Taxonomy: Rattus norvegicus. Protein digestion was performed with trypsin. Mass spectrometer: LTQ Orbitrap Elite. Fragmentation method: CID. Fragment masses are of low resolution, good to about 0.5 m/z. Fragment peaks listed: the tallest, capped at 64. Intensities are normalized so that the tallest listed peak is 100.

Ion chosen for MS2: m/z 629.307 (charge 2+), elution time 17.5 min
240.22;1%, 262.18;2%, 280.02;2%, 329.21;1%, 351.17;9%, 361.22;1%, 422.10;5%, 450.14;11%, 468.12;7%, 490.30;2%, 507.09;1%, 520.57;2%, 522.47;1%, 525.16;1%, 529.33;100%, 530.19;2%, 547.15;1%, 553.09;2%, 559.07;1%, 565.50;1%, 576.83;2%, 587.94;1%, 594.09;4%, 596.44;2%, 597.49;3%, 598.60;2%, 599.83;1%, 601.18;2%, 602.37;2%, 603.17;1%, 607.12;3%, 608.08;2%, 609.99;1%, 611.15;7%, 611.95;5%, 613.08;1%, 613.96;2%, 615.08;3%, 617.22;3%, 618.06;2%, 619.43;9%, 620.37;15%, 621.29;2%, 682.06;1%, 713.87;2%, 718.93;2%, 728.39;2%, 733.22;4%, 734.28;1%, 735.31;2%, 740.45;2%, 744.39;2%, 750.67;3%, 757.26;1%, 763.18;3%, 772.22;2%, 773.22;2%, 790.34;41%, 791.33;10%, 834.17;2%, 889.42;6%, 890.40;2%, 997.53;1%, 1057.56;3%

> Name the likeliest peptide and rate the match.
EAPAVGNEEVSR
Conf.: confident, 99%
Alternatives: none found

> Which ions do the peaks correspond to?
ion	m/z
b3-H2O	280.02
b4-H2O	351.17
b5-H2O	450.14
b5	468.12
y10++	529.33
y5-H2O	601.18
y5	619.43
prec-H2O++	620.37
y6	733.22
y6 13C	734.28
y7-NH3	773.22
y7	790.34
y7 13C	791.33
y8	889.42
y8 13C	890.40
y10	1057.56

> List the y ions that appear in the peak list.
y5, y6, y7, y8 and y10.

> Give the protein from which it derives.
Mitotic deacetylase associated SANT domain protein (Mideas, D4ACA6), residues 419 to 430.

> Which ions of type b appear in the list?
b5.